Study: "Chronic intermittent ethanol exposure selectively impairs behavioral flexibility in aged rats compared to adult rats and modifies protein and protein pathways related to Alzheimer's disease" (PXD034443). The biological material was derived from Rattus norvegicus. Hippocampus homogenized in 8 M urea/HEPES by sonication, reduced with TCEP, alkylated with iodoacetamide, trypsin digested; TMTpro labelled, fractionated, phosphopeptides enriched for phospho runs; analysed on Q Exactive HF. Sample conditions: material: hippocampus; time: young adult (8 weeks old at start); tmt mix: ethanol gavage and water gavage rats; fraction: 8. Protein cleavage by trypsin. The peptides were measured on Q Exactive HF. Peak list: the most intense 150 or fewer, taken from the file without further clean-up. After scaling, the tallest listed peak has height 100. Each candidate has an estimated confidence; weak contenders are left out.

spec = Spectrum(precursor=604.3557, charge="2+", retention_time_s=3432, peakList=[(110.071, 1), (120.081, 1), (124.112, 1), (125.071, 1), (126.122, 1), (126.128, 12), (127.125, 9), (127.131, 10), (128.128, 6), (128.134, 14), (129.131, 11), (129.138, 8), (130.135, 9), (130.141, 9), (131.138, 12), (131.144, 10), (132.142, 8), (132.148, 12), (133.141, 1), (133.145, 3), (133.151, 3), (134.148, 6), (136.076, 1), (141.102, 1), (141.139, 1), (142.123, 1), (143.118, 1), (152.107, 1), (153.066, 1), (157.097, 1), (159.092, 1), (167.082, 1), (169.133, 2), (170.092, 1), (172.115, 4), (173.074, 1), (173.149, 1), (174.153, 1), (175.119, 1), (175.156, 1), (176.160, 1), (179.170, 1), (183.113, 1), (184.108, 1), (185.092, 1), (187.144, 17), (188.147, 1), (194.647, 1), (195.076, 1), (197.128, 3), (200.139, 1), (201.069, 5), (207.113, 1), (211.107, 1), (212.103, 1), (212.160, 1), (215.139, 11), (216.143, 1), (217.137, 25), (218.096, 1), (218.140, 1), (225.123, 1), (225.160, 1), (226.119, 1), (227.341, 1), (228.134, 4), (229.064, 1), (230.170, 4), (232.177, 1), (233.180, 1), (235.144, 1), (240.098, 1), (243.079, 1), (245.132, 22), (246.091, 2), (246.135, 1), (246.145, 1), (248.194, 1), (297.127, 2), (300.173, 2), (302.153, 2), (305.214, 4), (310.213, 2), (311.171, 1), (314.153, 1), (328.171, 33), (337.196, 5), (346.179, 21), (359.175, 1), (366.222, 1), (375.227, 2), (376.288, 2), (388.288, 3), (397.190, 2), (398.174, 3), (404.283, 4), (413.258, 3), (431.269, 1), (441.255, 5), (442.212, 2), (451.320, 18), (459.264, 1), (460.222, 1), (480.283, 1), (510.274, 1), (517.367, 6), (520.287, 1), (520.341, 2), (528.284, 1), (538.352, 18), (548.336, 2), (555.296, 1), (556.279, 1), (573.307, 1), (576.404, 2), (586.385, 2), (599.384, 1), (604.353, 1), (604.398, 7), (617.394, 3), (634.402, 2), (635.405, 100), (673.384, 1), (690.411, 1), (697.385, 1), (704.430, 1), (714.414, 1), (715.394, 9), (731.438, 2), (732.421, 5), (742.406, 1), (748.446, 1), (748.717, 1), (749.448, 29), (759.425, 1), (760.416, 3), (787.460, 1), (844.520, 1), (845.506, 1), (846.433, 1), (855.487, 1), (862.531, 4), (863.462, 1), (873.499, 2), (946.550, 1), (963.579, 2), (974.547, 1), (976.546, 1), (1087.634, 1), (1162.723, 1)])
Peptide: MLTINPSK(+304.21) (near certain, 99%)
Modifications: a TMTpro tag on K8
Elemental formula: C47[13C]7H95N11[15N]2O15S
Calculated monoisotopic mass: 1206.6967 Da
Precursor mass error: +0.1 ppm
Intensity explained: 81%
Organism: Rattus norvegicus
Measured neutral mass: 1206.697 Da
Residues the ladder does not order: M1-L2
Ions assigned: 635.405 y3, 328.171 b3-H2O, 749.448 y4, 217.137 a2, 245.132 b2, 346.179 b3, 538.352 y2, 451.320 y1, 187.144 int LT-CO, 128.134 reporter ion, 131.138 reporter ion, 126.128 reporter ion, 132.148 reporter ion, 129.131 reporter ion, 215.139 int LT, 131.144 reporter ion, 127.131 reporter ion, 130.135 reporter ion, 130.141 reporter ion, 127.125 reporter ion, 129.138 reporter ion, 132.142 reporter ion, 128.128 reporter ion, 134.148 reporter ion, 732.421 y4-NH3, 441.255 b4-H2O, 305.214 whole tag, 862.531 y5, 228.134 int IN, 133.151 reporter ion, 617.394 y3-H2O, 133.145 reporter ion, 197.128 int LT-H2O, 963.579 y6, 731.438 y4-H2O, 520.341 y2-H2O, 375.227 y4 2+, 212.103 int NP, 431.269 a4, 184.108 int NP-CO, 366.222 y4-H2O 2+, 555.296 b5-H2O, 573.307 b5, 556.279 b5-NH3, 185.092 int PS, 200.139 int IN-CO, 604.353 parent 2+, 218.140 a2 iso1, 246.135 b2 iso1, 459.264 b4, 157.097 int PS-CO, 845.506 y5-NH3, 188.147 int LT-CO iso1, 167.082 int PS-H2O, 216.143 int LT iso1, 946.550 y6-NH3, 133.141 reporter ion, 844.520 y5-H2O, 126.122 reporter ion